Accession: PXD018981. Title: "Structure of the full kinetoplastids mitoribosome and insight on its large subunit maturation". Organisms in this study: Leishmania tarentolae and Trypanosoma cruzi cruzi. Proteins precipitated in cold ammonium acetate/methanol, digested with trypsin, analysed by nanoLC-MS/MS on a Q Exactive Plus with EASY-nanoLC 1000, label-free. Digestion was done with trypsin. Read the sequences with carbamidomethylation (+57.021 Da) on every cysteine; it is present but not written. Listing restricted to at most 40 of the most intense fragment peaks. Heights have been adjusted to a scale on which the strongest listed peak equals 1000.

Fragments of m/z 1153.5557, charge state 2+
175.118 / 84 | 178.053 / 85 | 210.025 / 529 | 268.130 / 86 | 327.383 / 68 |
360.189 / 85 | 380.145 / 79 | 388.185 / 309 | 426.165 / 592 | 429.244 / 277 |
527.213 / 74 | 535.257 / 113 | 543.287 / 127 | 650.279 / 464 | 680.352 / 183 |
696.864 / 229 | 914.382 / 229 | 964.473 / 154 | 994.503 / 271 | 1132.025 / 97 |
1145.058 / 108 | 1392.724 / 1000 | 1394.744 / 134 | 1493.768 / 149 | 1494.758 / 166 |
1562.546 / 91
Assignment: (pyro)-QLYFDYTPSTLGASVHNPNAK [0.90]
Monoisotopic mass: 2305.1015 Da; Mass error: -2.0 ppm; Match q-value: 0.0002; Residues whose order the peaks leave open: Q1-Y3, P8-L11, G12-V15, P18-K21
Peak annotations: a3 360.189, int(DYT) 380.145, b3 388.185, int(YFD) 426.165, y4 429.244, int(FDYT) 527.213, b4 535.257, y5 543.287, b5 650.279, y6 680.352, y14²⁺ 696.864, b7 914.382, y10 994.503, precursor-NH3²⁺ 1145.058, y14 1392.724, y15 1493.768